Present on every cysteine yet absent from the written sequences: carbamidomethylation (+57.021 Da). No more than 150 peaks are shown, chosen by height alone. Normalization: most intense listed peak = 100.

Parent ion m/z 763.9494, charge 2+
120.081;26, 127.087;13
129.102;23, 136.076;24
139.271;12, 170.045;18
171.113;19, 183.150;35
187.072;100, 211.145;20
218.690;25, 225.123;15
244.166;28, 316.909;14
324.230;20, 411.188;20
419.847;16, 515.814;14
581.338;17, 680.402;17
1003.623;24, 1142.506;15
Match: [Gln->pyro-Glu]-QLGELPILVISHPK
Match probability: 90%
Molecular formula: C72H119N17O19
Precursor error: -1.7 ppm
Bond coverage: 6 of 13
From protein: Putative glucose-6-phosphate 1-epimerase (PMI1505, B4EXT8)
Order not fixed by the main ion series: Q1-L2, G3-E4, P6-L8, I10-H12, P13-K14
Fragment ions: 244.166 [y2], 581.338 [y5], 680.402 [y6], 1003.623 [y9], 225.123 [b2], 411.188 [b4], 129.102 [y1-18], 324.230 [internal LPI]

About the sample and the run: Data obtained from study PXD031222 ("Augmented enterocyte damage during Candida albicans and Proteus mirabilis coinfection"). Species in the dataset: Candida albicans and Proteus mirabilis HI4320. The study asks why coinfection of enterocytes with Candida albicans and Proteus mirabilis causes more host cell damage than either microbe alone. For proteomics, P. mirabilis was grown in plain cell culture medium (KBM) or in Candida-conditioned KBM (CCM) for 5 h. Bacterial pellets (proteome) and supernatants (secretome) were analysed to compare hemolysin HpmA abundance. Recorded for this sample: strain: HI4320; medium: KBM cell culture medium; treatment: none (unconditioned medium); time: 5 h. Protease used: trypsin. What were the spectra measured on? Q Exactive HF.